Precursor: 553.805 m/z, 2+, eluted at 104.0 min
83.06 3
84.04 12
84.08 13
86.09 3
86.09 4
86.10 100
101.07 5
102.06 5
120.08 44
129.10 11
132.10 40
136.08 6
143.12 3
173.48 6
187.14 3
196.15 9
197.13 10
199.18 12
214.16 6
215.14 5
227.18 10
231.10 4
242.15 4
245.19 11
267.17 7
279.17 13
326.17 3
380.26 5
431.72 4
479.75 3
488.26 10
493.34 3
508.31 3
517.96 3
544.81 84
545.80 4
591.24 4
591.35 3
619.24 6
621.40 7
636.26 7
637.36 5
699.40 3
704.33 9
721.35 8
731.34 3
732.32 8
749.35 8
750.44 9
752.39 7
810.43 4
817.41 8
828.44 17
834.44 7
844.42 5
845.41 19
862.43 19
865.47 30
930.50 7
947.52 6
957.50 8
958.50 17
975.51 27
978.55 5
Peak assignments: y1 132.10 | y2 279.17 | b2 227.18 | b6 699.40 | b7 828.44 | b8 975.51 | y6-H2O 749.35 | y7-H2O 862.43 | b7-H2O 810.43 | b8-H2O 957.50 | a2 199.18 | a8 947.52 | p-H2O++ 544.81 | LT-CO internal 187.14 | LT-H2O internal 197.13 | LT internal 215.14 | TE internal 231.10 | Imm-E-H2O 84.04 | Imm-L/I 86.10 | Imm-E 102.06 | Imm-F 120.08
Peptide: LLLTEEEFL
Probability correct: 85%
Also possible: n/a
Monoisotopic mass: 1105.5907 Da | Intensity explained: 59% | Measured neutral mass: 1105.595 Da | Residues whose order the peaks leave open: L3-E6

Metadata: The sample under study is from Homo sapiens. Recorded for this sample: run type: fraction series; strain: SK-N-MC expressing HLA-A*02:01; material: cells; health: Ewing sarcoma; treatment: interferon gamma; dose: 100 IU/mL; time: 24 h; extract: HLA class I peptides (bb7.2 immunoprecipitation); fraction: 5. The peptides were analyzed without enzymatic digestion. Instrument = Orbitrap Fusion; fragmentation = HCD.